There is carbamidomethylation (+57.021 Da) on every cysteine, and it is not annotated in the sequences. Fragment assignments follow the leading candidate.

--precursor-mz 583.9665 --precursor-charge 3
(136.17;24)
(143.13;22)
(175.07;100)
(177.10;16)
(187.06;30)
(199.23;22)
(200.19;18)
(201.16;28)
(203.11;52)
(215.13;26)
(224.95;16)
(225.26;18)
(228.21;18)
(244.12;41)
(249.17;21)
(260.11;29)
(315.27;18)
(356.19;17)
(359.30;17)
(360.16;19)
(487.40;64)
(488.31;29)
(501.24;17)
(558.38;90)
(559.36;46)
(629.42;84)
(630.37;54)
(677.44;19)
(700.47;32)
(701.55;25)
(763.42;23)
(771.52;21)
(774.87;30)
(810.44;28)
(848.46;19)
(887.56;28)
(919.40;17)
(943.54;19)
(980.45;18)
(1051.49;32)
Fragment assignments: 487.40 -> y4; 244.12 -> y4++; 558.38 -> y5 +A; 629.42 -> y6 +A; 315.27 -> y6++; 700.47 -> y7 +A; 771.52 -> y8 +A; 774.87 -> y15++; 203.11 -> b2 +MA; 260.11 -> b3 +G; 175.07 -> a2
Candidate sequences:
1. MAGFDKDVDAAAAALRK (highly likely)
Mods: none
Chemical formula: C75H124N22O24S
Monoisotopic mass: 1748.8880 Da
Mass error: -5.9 ppm
Share of listed intensity explained: 45%
Bonds covered: 7 of 16
From protein: Plasma membrane ATPase (AB1Y20_014485, A0AB34IDV0)
Protein's organism: Prymnesium parvum
Order taken from the database: M1-A2, F4-D9, A14-K17

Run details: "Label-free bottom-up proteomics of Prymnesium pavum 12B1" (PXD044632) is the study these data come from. The sample analysed here came from Prymnesium parvum. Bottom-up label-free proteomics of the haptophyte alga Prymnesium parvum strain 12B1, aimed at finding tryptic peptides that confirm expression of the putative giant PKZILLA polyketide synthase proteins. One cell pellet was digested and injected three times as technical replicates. Sample conditions: strain: 12B1; material: lyophilized cell pellet; extract: tryptic peptides (urea/SDS lysate). The proteins had been digested by trypsin. Recorded with HCD fragmentation (instrument: Orbitrap Fusion). Fragments were measured at unit resolution, so match them within 0.5 m/z.